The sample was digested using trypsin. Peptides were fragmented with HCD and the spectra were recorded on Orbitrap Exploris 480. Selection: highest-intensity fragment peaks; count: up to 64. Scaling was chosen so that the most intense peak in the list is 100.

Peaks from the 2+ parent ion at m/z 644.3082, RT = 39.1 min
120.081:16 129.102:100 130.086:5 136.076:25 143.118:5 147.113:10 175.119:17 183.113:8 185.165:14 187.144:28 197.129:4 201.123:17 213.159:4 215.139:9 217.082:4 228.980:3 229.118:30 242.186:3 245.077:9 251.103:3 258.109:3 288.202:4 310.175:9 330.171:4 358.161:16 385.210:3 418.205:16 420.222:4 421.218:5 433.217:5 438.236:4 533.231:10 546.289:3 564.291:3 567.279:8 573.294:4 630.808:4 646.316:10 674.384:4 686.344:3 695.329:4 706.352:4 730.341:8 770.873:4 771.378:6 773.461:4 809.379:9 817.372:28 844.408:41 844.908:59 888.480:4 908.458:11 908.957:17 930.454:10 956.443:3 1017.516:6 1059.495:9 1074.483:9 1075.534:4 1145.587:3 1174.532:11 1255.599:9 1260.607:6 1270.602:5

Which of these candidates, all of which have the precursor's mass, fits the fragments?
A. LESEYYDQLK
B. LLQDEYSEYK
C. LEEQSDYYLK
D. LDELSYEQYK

D, namely LDELSYEQYK.

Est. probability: 99%
Peak annotations:
147.11 y_1
310.18 y_2
438.24 y_3
567.28 y_4
730.34 y_5
817.37 y_6
930.45 y_7
1059.50 y_8
1174.53 y_9
229.12 b_2
358.16 b_3
129.10 y_1-H2O
130.09 y_1-NH3
420.22 y_3-H2O
201.12 a_2
330.17 a_3
136.08 immonium Y